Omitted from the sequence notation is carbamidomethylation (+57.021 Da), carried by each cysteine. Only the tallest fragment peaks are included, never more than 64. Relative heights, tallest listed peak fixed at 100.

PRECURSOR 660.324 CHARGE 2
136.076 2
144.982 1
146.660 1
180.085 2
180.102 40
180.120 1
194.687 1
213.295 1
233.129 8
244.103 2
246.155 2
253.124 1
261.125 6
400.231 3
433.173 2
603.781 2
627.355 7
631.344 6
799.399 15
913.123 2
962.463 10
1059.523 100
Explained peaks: 246.155 (y2 +AR) | 400.231 (y4 +PG) | 627.355 (y6 +LN) | 799.399 (y8 +GD) | 962.463 (y9 +Y) | 1059.523 (y10 +P) | 603.781 (y11^2 +M[Oxidation]) | 261.125 (b2 +IM[Oxidation]) | 233.129 (a2) | 433.173 (internal-PYGD) | 136.076 (immonium Y)
ID: IM[Oxidation]PYGDLNPGAR
Match confidence: 99%
PTMs: oxidation on M2; Formula: C57H90N16O18S; Calculated monoisotopic mass: 1318.6340 Da; Matched intensity: 72%; Backbone bonds with an ion: 7 of 11; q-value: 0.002; Precursor neutral mass: 1318.633 Da

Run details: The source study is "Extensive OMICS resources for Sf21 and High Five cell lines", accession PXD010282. The study's record names Spodoptera frugiperda and Trichoplusia ni. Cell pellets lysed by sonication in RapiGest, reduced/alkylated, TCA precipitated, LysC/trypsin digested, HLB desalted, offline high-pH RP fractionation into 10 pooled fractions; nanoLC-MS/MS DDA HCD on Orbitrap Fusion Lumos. The protein sample was treated with trypsin for digestion. These are deconvoluted peaks, so an ion of higher charge, the precursor included, can appear at its 1+ m/z.